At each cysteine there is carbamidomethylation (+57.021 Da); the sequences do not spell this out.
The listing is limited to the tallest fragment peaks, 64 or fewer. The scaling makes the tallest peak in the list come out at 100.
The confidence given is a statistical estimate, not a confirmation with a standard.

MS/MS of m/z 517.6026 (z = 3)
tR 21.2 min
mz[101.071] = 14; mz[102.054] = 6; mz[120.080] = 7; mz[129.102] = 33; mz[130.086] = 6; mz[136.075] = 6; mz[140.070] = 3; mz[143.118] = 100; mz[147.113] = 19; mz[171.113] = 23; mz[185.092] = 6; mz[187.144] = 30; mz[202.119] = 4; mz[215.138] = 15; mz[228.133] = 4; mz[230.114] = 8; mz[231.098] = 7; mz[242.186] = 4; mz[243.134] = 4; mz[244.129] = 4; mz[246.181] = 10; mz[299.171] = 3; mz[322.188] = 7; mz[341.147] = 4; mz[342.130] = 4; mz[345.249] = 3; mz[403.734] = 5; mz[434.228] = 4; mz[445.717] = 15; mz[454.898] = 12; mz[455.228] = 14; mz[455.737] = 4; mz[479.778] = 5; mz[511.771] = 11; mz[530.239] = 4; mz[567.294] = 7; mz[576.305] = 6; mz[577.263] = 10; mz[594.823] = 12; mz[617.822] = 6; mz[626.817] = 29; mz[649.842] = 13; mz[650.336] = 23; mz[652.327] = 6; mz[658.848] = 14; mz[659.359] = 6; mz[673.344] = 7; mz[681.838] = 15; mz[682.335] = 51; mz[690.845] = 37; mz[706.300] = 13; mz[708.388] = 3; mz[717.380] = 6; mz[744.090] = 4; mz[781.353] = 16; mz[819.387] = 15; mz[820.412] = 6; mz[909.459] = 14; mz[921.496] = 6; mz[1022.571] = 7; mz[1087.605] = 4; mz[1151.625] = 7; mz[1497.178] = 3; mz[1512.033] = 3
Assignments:
ion	m/z
y1 +K	147.113
y2 +V	246.181
y3 +V	345.249
y6 +ECM[+15.9949]	781.353
y7 +K	909.459
y7^2+	455.228
y8^2+ +L	511.771
y10^2+ +TE	626.817
y11^2+ +Q	690.845
b2 +AV	171.113
b3 +Q	299.171
y1-18	129.102
y1-17	130.086
y9-18^2+	567.294
y11-64^2+	658.848
y11-18^2+	681.838
y11-17^2+	682.335
a2	143.118
QT-28 internal	202.119
EL-28 internal	215.138
VQ internal	228.133
QT internal	230.114
TE internal	231.098
LK internal	242.186
EL internal	243.134
imm(Q)	101.071
imm(E)	102.054
Rank 1: AVQTELKECM[+15.9949]VVK (secure, 99%)
Calculated mass: 1549.7844 Da | Matched intensity: 62% | Protein match: Prolactin-inducible protein (PIP, P12273) | Location: 57-69 | Protein's organism: Homo sapiens | Neutral mass: 1549.786 Da | Residues whose order the peaks leave open: A1-V2, T4-E5, E8-M10

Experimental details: organism=Homo sapiens. Peptide fragmentation: HCD.